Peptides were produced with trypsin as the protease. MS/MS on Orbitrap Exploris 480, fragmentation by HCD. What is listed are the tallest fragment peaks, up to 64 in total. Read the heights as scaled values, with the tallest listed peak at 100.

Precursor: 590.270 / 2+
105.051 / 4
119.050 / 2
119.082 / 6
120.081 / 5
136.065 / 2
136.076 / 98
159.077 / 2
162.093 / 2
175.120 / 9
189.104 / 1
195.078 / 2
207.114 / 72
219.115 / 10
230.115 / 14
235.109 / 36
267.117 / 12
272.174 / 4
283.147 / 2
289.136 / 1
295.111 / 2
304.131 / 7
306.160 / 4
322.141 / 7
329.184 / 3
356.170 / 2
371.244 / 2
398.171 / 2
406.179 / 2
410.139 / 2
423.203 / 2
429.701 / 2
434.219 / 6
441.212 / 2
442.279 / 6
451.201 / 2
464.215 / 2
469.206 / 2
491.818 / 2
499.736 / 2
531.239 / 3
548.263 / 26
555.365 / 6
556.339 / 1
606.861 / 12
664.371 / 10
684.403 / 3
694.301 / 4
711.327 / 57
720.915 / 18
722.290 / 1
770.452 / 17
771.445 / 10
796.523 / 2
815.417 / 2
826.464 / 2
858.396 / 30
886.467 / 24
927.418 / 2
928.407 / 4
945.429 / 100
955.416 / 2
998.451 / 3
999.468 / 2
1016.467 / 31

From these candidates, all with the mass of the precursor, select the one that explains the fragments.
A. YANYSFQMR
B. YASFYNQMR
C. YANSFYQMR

B, i.e. YASFYNQMR. b and y ion matches: 6 for A, 13 for B and 6 for C.

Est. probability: 99%
Assigned peaks: {"120.081": "imm. F", "136.076": "imm. Y", "159.077": "int AS", "175.120": "y1", "207.114": "a2", "235.109": "b2", "289.136": "y2-NH3", "304.131": "b3-H2O", "306.160": "y2", "322.141": "b3", "356.170": "y5++", "398.171": "int SFY", "429.701": "y6++", "434.219": "y3", "441.212": "a4", "451.201": "b4-H2O", "464.215": "y7-H2O++", "469.206": "b4", "499.736": "y8-H2O++", "531.239": "y4-NH3", "548.263": "y4", "694.301": "y5-NH3", "711.327": "y5", "858.396": "y6", "927.418": "y7-H2O", "928.407": "y7-NH3", "945.429": "y7", "998.451": "y8-H2O", "1016.467": "y8"}
Likely interfering peptide: YMDSEIAVPR, 2+, precursor 590.79. Ions: y2 272.174, b2 295.111, y3 371.244, b3 410.139, y4 442.279, y5 555.365, y6 684.403, y7 771.445, y8 886.467